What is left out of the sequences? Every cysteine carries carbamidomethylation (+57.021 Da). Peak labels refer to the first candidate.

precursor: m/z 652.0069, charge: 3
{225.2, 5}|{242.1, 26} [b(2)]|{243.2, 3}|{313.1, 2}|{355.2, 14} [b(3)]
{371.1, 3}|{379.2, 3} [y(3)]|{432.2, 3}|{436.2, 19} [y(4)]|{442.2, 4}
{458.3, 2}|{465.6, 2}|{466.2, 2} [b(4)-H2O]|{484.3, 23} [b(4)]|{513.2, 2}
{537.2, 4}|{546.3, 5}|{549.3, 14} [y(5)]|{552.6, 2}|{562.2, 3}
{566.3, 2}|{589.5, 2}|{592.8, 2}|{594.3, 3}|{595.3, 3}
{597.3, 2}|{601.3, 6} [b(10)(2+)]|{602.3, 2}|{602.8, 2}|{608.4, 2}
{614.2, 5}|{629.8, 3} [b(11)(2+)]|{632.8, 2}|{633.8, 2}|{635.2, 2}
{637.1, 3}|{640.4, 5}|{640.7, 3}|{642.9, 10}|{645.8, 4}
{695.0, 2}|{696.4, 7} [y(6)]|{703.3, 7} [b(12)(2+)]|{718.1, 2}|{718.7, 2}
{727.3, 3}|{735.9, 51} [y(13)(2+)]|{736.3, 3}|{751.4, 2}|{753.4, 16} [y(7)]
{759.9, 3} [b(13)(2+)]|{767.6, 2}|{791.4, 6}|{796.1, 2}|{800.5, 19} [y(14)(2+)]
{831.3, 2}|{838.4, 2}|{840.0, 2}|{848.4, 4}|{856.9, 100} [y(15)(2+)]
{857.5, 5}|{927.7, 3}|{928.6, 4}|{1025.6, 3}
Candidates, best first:
  IQLEPSKYNQGFIGGFR (0.99)
Modified residues: none; Calculated monoisotopic mass: 1953.0108 Da; Protein's organism: Prymnesium parvum; Observed mass: 1952.999 Da

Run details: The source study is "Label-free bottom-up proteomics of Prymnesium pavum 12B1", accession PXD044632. Organism of origin: Prymnesium parvum. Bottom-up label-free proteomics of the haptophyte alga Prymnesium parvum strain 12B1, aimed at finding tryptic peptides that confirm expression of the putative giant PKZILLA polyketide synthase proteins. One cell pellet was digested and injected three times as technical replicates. Experimental condition: strain: 12B1; material: lyophilized cell pellet; extract: tryptic peptides (urea/SDS lysate). The peptides result from digestion with trypsin. The peptide ions were fragmented by CID; the mass spectrometer was Orbitrap Fusion. MS2 resolution: low (0.5 m/z tolerance).